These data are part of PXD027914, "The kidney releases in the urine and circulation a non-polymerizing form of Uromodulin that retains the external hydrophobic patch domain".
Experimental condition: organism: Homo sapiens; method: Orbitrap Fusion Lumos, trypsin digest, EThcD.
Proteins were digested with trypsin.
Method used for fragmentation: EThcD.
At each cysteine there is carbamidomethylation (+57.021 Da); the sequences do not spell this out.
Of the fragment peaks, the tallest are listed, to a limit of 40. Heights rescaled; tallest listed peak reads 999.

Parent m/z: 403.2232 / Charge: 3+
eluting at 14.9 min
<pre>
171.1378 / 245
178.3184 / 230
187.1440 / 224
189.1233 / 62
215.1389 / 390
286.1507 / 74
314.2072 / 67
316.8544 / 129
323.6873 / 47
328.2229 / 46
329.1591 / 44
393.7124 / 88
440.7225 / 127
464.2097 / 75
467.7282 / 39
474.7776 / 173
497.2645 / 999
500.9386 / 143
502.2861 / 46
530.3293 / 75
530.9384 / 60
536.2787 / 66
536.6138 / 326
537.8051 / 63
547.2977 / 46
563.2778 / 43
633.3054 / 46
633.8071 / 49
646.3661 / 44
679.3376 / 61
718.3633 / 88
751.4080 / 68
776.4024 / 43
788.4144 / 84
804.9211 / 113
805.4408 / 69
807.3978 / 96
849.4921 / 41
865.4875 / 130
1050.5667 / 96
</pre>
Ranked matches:
1. TLLGQTPHQGR | fairly high
Modified residues: none
Calculated monoisotopic mass: 1206.6469 Da
Precursor error: +0.7 ppm
Explained intensity: 25%
Bonds covered: 6 of 10
Precursor neutral mass: 1206.648 Da
Order not fixed by the main ion series: T1-L2, T6-H8, Q9-G10
Fragment assignments:
a2 187.1440
b2 215.1389
b3 328.2229
y8++ 440.7225
c5 530.3293
z6 679.3376
z7 807.3978
c8 865.4875
c10 1050.5667
Another precursor seems to contribute: RAGYVVVSSDR, charge 3, m/z 403.55; its peaks: y4 464.2097, b5 547.2977, y5 563.2778, b6 646.3661